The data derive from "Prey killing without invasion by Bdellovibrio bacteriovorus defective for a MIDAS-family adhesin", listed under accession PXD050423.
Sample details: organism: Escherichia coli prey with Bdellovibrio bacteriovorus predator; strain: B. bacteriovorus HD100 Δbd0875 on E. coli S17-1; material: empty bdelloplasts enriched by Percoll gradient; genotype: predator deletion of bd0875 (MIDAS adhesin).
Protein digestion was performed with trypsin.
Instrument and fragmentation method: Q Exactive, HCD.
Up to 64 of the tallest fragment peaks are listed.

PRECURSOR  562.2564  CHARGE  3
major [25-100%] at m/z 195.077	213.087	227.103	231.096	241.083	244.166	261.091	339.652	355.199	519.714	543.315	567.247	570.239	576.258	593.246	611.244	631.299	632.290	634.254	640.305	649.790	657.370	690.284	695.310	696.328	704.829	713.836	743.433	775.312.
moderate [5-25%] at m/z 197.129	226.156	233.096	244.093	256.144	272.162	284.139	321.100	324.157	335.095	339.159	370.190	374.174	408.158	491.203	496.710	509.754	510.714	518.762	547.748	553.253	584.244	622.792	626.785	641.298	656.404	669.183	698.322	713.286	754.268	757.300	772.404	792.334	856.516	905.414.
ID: EEFGGELIDGGPWLK, carrying a calcium ion in place of two protons (+37.947 Da) at an undetermined site, 0.40; something unlisted, 0.60
Neutral mass: 1683.747 Da
Marked peaks: 231.096 a2; 241.083 b2-H2O; 244.093 internal-GGE; 509.754 y9-H2O 2+; 518.762 y9 2+; 631.299 y12-H2O 2+; 640.305 y12 2+; 657.370 y6; 704.829 y13-H2O 2+; 713.836 y13 2+; 792.334 y7-H2O; 905.414 y8-H2O